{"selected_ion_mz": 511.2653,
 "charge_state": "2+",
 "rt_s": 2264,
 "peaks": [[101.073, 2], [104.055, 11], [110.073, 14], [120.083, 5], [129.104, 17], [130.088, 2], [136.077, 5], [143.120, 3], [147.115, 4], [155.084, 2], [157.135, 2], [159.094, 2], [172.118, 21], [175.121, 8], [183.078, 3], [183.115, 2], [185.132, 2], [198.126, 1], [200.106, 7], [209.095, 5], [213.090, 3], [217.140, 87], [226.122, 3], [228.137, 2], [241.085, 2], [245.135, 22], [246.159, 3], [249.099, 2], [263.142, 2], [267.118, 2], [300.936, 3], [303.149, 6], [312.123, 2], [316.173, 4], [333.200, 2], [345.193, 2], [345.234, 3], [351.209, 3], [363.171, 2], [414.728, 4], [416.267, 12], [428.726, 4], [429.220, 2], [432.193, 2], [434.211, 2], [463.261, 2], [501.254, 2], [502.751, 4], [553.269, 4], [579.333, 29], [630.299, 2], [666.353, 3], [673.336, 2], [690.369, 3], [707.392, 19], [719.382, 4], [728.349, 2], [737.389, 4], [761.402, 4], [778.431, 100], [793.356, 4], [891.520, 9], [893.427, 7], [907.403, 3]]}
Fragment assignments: 303.149 y2 +HF, 432.193 y3 +E, 673.336 y5 +LQ, 893.427 y7 +GY, 719.382 b6, 428.726 b7^2 +H, 502.751 p-NH3^2, 101.073 immonium Q, 110.073 immonium H, 120.083 immonium F, 136.077 immonium Y
Plausible peptides:
#1 KGYLQEHF 0.70
Measured neutral mass: 1020.516 Da

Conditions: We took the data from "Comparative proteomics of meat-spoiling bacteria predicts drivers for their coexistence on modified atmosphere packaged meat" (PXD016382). Recorded for this sample: material: bacterial cells; medium: meat simulation medium; time: exponential growth phase. Cleavage enzyme: trypsin. Measured on Q Exactive HF-X (HCD).